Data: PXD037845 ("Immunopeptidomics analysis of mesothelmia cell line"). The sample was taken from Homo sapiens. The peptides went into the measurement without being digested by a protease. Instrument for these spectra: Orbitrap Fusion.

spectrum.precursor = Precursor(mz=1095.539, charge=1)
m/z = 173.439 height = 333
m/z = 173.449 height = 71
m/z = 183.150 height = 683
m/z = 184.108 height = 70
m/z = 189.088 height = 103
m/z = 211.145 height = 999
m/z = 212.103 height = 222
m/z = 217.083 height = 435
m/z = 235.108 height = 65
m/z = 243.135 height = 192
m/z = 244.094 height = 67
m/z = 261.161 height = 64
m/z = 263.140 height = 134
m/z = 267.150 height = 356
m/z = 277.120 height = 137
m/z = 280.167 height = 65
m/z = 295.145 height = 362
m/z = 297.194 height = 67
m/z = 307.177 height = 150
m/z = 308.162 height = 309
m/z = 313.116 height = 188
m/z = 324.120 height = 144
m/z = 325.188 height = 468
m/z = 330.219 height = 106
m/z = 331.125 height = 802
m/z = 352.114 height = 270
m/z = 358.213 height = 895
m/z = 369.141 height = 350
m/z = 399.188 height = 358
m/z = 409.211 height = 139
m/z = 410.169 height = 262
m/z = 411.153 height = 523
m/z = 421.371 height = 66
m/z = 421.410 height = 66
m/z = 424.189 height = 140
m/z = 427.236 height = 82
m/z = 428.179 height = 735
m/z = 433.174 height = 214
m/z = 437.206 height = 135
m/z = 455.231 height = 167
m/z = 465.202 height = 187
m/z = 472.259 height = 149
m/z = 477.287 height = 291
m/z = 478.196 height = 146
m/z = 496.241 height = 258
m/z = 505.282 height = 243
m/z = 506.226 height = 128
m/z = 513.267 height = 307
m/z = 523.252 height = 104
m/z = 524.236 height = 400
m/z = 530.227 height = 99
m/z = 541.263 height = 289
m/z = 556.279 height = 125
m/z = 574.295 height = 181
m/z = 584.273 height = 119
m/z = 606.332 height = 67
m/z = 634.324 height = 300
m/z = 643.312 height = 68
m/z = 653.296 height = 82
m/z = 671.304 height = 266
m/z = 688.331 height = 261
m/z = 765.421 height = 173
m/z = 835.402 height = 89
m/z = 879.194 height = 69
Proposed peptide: SENPLFFEL
Est. probability: 99%
PTMs: none
Molecular formula: C52H74N10O16
Source protein: Zinc finger protein 654 (ZNF654, Q8IZM8)
Interpreted peaks:
189.088	a2
217.083	b2
243.135	y2-H2O
325.188	internal NPL
331.125	b3
358.213	internal PLF
410.169	b4-H2O
411.153	b4-NH3
424.189	internal FFE
428.179	b4
472.259	internal NPLF
505.282	internal PLFF
513.267	a5
523.252	b5-H2O
524.236	b5-NH3
541.263	b5
634.324	internal PLFFE
671.304	b6-NH3
688.331	b6
765.421	y6
835.402	b7